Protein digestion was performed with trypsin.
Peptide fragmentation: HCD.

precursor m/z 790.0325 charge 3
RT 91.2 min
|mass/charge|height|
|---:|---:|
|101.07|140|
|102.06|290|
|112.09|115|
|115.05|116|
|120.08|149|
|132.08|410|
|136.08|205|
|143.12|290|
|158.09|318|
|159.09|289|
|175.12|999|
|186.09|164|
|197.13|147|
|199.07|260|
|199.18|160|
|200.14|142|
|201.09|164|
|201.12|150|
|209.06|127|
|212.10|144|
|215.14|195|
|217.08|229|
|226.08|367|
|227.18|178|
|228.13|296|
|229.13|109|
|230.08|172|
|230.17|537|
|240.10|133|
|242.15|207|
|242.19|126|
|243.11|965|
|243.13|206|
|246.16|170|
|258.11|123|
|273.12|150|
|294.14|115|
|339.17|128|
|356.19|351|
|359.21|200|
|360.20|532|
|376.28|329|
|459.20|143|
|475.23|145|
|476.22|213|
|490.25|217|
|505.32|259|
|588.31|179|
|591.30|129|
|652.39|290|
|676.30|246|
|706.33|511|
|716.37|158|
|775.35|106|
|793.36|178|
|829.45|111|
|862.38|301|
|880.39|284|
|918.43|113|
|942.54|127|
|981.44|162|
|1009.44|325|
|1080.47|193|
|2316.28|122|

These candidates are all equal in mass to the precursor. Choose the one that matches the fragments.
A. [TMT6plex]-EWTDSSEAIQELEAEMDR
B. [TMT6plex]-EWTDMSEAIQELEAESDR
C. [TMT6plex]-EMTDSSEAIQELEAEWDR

(C)
Matches (b and y ions) = 2 for A, 2 for B and 12 for C.

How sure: secure, 99%
Peak labels:
y1	175.12
cleaved tag	230.17
b4	706.33
b7	1009.44
y1-NH3	158.09
b6-H2O	862.38
Imm-E	102.06
Imm-W	159.09
b6	880.39
y5	676.30
b2	490.25
y3	476.22
b1	359.21
b8	1080.47
b5	793.36
a7	981.44
y2-NH3	273.12
y3-NH3	459.20
Imm-Q	101.07
b3	591.30
Imm-R-NH3	112.09
y7	918.43
b5-H2O	775.35